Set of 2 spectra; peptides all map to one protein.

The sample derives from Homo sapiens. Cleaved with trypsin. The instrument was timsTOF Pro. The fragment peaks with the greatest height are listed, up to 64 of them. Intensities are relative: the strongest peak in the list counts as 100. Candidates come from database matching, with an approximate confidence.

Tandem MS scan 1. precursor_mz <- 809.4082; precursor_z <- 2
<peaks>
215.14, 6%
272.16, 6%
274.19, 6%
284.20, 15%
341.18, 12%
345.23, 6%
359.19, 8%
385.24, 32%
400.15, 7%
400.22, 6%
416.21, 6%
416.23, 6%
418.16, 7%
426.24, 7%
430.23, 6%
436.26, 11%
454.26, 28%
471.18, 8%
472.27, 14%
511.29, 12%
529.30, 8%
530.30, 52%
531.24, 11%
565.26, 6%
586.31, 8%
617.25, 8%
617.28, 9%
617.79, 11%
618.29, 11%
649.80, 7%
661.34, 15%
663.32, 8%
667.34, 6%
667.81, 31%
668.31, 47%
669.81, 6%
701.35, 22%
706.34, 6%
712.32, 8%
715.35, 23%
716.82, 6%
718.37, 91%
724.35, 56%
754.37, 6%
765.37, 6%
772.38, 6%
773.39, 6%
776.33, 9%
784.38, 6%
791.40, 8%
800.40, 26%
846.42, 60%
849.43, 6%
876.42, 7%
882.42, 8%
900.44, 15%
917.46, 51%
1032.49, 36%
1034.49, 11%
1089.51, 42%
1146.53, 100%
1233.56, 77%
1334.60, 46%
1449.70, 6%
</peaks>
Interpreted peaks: y2 (274.19), y3 (345.23), y5 (530.30), y6 (661.34), y7 (718.37), y8 (846.42), y9 (917.46), y10 (1032.49), y11 (1089.51), y12 (1146.53), y13 (1233.56), y13^2 (617.28), y14 (1334.60), y14^2 (667.81), y15^2 (724.35), b3 (284.20), b4 (385.24), b5 (472.27), b6 (529.30), b7 (586.31), b8 (701.35), b9 (772.38), b10 (900.44), y12-NH3^2 (565.26), y15-H2O^2 (715.35), y16-NH3^2 (765.37), b5-H2O (454.26), b6-H2O (511.29), b9-H2O (754.37), b10-H2O (882.42), precursor-H2O^2 (800.40), internal LT (215.14), internal LTSG (359.19), y14^2+i (668.31)
Interpretation: AVLTSGGDAQGMNAAVR
Match probability: 0.99
Could also be: none

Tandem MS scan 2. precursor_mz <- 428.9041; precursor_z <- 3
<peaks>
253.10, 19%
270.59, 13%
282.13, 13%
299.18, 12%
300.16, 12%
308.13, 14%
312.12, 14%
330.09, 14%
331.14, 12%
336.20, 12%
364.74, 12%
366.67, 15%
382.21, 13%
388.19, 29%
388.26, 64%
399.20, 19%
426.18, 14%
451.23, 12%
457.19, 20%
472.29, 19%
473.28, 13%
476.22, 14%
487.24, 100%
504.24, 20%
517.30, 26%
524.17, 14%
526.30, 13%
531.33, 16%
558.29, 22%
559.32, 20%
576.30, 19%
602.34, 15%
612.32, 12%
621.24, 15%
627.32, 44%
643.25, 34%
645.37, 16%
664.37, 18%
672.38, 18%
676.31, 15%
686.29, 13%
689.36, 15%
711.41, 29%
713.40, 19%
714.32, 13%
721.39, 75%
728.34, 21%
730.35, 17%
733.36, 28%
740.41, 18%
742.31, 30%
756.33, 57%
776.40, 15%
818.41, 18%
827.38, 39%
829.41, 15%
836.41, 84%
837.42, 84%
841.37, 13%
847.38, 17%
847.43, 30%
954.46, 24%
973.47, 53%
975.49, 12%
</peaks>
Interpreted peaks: y4 (388.26), y5 (517.30), y6 (664.37), y7 (721.39), y8 (836.41), y9 (973.47), y9^2 (487.24), b9 (954.46), y8-H2O (818.41), internal VVH (336.20), internal VVHD (451.23), internal HDGF (457.19), y8+i (837.42)
Interpretation: LVVHDGFEGLAK
Match probability: 0.99
Could also be: none

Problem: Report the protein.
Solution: ATP-dependent 6-phosphofructokinase, muscle type (PFKM, P08237).

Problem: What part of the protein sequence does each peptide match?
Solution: AVLTSGGDAQGMNAAVR (19-35), LVVHDGFEGLAK (434-445).

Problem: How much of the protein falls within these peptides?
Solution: 29 of 780 residues (4%).